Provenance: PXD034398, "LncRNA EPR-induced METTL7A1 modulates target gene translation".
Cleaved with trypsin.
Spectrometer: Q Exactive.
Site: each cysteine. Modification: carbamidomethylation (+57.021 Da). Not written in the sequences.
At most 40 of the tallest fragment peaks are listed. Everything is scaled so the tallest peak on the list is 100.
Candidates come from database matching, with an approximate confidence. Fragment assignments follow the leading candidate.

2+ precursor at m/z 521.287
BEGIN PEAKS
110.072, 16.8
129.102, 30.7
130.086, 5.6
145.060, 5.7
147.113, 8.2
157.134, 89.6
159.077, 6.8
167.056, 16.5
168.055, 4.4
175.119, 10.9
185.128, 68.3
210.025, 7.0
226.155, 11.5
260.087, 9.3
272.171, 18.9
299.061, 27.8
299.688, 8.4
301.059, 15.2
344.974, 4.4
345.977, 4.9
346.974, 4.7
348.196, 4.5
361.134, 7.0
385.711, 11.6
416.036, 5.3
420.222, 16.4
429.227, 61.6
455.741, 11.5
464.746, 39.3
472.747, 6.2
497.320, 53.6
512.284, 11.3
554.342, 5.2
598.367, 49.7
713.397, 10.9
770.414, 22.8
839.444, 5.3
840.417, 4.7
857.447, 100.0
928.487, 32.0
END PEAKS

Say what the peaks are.
m/z 175.119: y1
m/z 272.171: y2
m/z 497.320: y4
m/z 598.367: y5
m/z 299.688: y5^2
m/z 713.397: y6
m/z 857.447: y8
m/z 429.227: y8^2
m/z 928.487: y9
m/z 464.746: y9^2
m/z 185.128: b2
m/z 348.196: y6-18^2
m/z 839.444: y8-18
m/z 840.417: y8-17
m/z 420.222: y8-18^2
m/z 455.741: y9-18^2
m/z 157.134: a2
m/z 512.284: precursor-18^2
m/z 145.060: internal-SG
m/z 159.077: internal-AS
m/z 226.155: internal-PK
m/z 260.087: internal-SGD
m/z 361.134: internal-SGDT

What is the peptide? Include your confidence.
LASGDTPKPR - very strong